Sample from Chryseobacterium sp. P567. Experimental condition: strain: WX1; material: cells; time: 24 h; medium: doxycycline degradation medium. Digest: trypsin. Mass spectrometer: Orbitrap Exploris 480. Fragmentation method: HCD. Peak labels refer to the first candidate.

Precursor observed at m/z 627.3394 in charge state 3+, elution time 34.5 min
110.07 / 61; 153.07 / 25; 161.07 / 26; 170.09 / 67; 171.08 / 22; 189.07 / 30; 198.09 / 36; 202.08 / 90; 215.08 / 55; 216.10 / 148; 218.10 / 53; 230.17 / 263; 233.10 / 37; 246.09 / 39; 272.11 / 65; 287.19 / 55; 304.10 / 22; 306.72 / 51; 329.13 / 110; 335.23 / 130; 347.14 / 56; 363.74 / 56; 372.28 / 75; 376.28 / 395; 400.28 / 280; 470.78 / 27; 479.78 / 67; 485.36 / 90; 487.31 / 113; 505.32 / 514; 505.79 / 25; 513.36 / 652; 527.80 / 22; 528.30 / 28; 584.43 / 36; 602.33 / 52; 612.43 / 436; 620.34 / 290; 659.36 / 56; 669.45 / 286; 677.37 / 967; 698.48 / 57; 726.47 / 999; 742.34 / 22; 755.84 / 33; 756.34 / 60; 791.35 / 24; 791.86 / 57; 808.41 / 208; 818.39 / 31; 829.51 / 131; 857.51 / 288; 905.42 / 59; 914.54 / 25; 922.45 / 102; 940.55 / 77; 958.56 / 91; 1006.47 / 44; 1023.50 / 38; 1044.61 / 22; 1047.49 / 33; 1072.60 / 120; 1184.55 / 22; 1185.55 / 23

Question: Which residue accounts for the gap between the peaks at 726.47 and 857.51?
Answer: The step is 131.04; methionine (M) has residue mass 131.04 and matches it.

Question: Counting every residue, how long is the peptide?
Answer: A total of 14 residues.

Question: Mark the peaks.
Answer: y1 376.28 | y2 505.32 | y3 620.34 | y4 677.37 | y5 808.41 | y6 922.45 | y7 1023.50 | b1 287.19 | b2 400.28 | b3 513.36 | b4 612.43 | b5 669.45 | b6 726.47 | b7 857.51 | b8 958.56 | b9 1072.60 | y2-H2O 487.31 | y3-H2O 602.33 | y4-H2O 659.36 | y6-NH3 905.42 | y7-NH3 1006.47 | b8-H2O 940.55 | a2 372.28 | a3 485.36 | a4 584.43 | a6 698.48 | a7 829.51 | a9 1044.61 | internal GM-CO 161.07 | internal GM 189.07 | internal TN-H2O 198.09 | internal MT-H2O 215.08 | internal TN 216.10 | internal NM-CO 218.10 | internal MT 233.10 | internal NM 246.09 | internal MGD 304.10 | internal MTN-H2O 329.13 | internal MTN 347.14 | tag ion 230.17

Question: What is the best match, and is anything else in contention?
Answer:
1. [+229.1629]-GLIVGGMTNMGDEK[+229.1629]	99%